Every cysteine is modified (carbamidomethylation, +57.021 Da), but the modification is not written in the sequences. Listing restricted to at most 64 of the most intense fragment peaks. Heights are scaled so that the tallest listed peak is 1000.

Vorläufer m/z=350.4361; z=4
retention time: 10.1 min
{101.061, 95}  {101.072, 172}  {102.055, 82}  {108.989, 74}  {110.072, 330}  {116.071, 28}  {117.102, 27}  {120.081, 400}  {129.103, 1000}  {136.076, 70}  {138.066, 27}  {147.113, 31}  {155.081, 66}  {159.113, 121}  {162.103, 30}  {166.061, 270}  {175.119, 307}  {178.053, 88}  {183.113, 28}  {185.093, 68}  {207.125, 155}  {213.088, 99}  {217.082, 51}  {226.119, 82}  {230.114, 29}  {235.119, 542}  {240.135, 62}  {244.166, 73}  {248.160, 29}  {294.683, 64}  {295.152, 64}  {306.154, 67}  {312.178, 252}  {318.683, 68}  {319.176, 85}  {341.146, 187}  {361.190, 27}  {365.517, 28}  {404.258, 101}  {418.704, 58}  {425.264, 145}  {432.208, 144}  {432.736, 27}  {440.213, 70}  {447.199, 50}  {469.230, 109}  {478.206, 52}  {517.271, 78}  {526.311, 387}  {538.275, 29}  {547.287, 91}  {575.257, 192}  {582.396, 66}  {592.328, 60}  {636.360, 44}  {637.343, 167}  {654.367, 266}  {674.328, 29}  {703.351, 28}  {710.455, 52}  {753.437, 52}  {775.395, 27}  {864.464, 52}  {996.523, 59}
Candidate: APHPDQVQTLHR
Probability: 0.99
Calculated monoisotopic mass: 1397.7164 Da; Precursor mass error: -0.8 ppm; Protein: Leucine-rich repeat-containing protein 37B (LRRC37B, Q96QE4); Taxon: Homo sapiens; Neutral mass: 1397.715 Da; Residues whose order the peaks leave open: A1-H3, D5-Q6
Peaks accounted for: 101.072 immonium Q | 110.072 immonium H | 175.119 y1 | 295.152 y2-NH3 | 306.154 b3 | 312.178 y2 | 318.683 y5-H2O^2+ | 319.176 y5-NH3^2+ | 341.146 PDQ internal | 425.264 y3 | 432.736 y7-NH3^2+ | 440.213 PDQV internal | 447.199 PHPD internal | 478.206 HPDQ internal | 526.311 y4 | 547.287 y9^2+ | 575.257 PHPDQ internal | 636.360 y5-H2O | 637.343 y5-NH3 | 654.367 y5 | 674.328 PHPDQV internal | 753.437 y6 | 864.464 y7-NH3 | 996.523 y8

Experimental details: Sampled organism(s): Homo sapiens. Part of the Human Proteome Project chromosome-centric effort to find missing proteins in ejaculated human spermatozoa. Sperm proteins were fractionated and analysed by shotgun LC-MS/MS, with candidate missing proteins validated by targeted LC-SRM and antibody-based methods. The sample: material: ejaculated spermatozoa. The digesting enzyme was trypsin. Acquired with HCD fragmentation.